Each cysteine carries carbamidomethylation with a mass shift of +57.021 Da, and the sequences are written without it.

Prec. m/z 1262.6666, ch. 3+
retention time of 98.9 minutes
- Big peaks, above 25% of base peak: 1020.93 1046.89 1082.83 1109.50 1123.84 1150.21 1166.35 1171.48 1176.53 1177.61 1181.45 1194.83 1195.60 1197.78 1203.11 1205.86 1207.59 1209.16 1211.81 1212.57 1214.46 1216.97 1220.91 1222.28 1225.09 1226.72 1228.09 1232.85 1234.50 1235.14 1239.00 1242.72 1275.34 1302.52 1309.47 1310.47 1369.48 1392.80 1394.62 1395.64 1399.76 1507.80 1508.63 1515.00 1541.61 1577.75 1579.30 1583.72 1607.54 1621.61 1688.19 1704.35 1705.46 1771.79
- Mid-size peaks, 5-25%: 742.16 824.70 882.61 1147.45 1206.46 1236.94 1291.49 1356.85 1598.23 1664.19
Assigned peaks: 1508.63 y14, 1239.00 y23²⁺, 1194.83 b11, 1309.47 b12, 1579.30 b29²⁺, 1664.19 b31²⁺, 1771.79 b33²⁺, 1176.53 b11-H2O, 1177.61 b11-NH3, 1310.47 b12+i
Candidates, best first:
#1 KPSPEELDKGIDPDSPLFQAILDNPVVQ(deam)LGLTNPK [uncertain]
#2 KPSPEELDKGIDPDSPLFQAILDNPVVQLGLTN(deam)PK [outside chance]
#3 KPSPEELDKGIDPDSPLFQAILDNPVVQLGLTNPK picked at isotope +1 [outside chance]
#4 KPSPEELDKGIDPDSPLFQAILDN(deam)PVVQLGLTNPK [outside chance]
Precursor neutral mass: 3784.978 Da

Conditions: Proteolysis: trypsin. How were the ions fragmented? By CID. Fragment masses are of low resolution, good to about 0.5 m/z.